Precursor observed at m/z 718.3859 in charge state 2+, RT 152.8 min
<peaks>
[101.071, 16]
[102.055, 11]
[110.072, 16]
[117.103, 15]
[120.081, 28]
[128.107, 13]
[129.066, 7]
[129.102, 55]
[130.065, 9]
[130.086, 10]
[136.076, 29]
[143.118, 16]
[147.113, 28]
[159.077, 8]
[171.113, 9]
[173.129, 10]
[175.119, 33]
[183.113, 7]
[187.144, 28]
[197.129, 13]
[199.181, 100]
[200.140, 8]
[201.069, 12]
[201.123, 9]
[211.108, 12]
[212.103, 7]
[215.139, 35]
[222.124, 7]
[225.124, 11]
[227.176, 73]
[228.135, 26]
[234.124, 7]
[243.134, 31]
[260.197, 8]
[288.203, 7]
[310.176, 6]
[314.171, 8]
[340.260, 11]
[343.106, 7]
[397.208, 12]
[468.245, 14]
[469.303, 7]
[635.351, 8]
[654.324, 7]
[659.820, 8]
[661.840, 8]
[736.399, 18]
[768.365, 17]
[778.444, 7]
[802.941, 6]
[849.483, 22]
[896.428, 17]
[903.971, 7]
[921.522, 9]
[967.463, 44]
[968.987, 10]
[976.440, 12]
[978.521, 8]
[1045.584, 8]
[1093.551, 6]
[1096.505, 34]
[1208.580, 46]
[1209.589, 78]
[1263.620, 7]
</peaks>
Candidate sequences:
1. LILEAQNWASYK, probability 99%
Modifications: none; Molecular formula: C67H102N16O19; Theoretical neutral mass: 1434.7507 Da; Backbone bonds with an ion: 11 of 11; Protein match: 7SK snRNA methylphosphate capping enzyme bin3 (bin3, Q7K480); Residues: 1042-1053; Organism: Drosophila melanogaster; Precursor neutral mass: 1434.757 Da; Order not shown by the fragments: none
Peak identities:
immonium Q 101.071
immonium E 102.055
y1-18 129.102
y1-17 130.086
immonium Y 136.076
y1 147.113
internal-AS 159.077
a2 199.181
internal-LE-28 215.139
internal-LE-18 225.124
b2 227.176
internal-LE 243.134
y2 310.176
internal-LEA 314.171
b3 340.260
y3 397.208
y4 468.245
b4 469.303
y5 654.324
y11^2+ 661.840
y6 768.365
y7 896.428
y8 967.463
y9 1096.505
y10 1209.589

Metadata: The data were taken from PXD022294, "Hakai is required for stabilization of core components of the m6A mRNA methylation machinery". Taxonomy: Drosophila melanogaster. The study asks how the E3 ubiquitin ligase Hakai contributes to the m6A mRNA methyltransferase complex in Drosophila S2R+ cells. Proteome analyses compared Hakai-depleted cells with lacZ dsRNA control cells using SILAC forward and reverse label swaps, and label-free proteomes were acquired for control knockdowns. The sample: strain: S2R+; material: cells; genotype: control knockdown (lacZ dsRNA). Digested with trypsin. Instrument and fragmentation method: Q Exactive Plus, HCD.